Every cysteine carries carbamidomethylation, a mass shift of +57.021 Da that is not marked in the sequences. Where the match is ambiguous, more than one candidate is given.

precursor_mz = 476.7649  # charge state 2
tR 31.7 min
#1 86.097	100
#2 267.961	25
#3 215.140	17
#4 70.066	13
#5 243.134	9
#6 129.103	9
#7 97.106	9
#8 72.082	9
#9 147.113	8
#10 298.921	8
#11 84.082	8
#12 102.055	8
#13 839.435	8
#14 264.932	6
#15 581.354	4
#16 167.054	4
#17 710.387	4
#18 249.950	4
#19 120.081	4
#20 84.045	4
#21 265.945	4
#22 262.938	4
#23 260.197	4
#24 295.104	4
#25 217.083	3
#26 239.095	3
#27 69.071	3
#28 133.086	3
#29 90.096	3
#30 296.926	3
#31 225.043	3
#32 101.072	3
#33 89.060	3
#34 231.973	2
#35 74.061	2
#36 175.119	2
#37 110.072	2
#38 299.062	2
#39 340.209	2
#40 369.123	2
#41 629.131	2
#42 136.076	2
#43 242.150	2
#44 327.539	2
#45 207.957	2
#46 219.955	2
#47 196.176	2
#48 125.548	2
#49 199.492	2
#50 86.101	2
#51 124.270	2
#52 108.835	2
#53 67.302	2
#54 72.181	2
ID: IEELQNAK[Label:13C(6)15N(2)]
Confidence: 0.40
Fragment ions: 86.10 = immonium L/I | 215.14 = a(2) | 243.13 = b(2) | 102.06 = immonium E | 839.44 = y(7) | 581.35 = y(5) | 710.39 = y(6) | 84.05 = immonium E-18 | 101.07 = immonium Q | 340.21 = y(3) | 242.15 = internal-LQ

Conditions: Digestion enzyme: trypsin. Measured on Q Exactive Plus (HCD).